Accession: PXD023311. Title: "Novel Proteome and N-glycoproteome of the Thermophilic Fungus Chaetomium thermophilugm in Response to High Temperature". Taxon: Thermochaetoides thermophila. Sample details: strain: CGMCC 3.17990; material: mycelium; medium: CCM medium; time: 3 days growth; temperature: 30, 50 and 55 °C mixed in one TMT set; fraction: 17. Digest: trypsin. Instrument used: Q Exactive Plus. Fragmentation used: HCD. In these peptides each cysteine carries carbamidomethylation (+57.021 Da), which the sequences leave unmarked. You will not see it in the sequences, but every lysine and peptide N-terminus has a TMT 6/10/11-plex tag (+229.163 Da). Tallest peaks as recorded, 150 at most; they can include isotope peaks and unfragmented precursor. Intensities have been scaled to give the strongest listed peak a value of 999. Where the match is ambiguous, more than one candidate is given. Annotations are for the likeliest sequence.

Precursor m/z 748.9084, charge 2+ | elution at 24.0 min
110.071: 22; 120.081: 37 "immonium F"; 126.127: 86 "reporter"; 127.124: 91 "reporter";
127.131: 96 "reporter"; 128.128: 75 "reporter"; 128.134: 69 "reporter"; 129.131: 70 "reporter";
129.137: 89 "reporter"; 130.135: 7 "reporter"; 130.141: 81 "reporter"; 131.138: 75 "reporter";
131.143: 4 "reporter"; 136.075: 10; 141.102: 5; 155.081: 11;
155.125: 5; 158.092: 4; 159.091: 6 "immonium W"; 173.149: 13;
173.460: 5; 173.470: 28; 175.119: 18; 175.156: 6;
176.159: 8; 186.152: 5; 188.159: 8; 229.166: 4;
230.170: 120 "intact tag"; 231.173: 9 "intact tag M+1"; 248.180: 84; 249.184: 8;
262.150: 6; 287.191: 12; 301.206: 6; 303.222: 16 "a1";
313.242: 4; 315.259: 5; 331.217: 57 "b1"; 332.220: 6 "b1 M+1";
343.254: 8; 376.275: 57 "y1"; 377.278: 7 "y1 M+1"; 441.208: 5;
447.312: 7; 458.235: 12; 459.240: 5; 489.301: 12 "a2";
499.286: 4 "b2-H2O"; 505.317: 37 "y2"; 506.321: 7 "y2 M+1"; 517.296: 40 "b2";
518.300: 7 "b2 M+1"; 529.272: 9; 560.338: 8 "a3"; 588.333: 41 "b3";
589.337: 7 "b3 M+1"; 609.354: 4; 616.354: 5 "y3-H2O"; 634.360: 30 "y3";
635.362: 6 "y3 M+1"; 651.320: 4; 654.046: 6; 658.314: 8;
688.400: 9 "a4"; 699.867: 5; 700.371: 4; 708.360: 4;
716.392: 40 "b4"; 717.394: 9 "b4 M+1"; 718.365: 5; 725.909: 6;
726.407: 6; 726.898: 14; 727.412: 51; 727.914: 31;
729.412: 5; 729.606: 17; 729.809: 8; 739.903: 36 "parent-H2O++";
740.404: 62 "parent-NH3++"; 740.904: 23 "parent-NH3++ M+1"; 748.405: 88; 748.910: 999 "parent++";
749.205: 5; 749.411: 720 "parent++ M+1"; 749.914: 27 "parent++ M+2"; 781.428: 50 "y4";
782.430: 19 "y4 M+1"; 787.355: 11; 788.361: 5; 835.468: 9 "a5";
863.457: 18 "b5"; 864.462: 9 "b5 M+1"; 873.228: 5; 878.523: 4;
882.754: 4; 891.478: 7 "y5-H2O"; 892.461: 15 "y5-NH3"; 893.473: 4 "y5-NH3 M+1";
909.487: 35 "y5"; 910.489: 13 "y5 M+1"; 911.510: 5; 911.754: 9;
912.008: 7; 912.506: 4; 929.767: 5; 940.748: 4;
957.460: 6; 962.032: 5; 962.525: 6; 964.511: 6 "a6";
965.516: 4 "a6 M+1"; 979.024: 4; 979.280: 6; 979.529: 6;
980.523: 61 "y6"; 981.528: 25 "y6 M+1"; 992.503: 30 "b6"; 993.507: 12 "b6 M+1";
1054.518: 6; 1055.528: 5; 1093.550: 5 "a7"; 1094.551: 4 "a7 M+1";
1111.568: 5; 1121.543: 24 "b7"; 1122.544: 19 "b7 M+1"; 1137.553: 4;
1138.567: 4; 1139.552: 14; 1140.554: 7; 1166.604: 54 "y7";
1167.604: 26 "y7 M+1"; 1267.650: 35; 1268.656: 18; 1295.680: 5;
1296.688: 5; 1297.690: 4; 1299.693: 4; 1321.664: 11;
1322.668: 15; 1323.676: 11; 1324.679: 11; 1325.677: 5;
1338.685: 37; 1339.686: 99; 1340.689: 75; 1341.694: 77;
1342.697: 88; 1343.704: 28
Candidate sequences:
1) TWAQFEEK (very high, 99%)
Bond coverage: 7 of 7 | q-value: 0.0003 | Species: Chaetomium thermophilum | Residues whose order the peaks leave open: none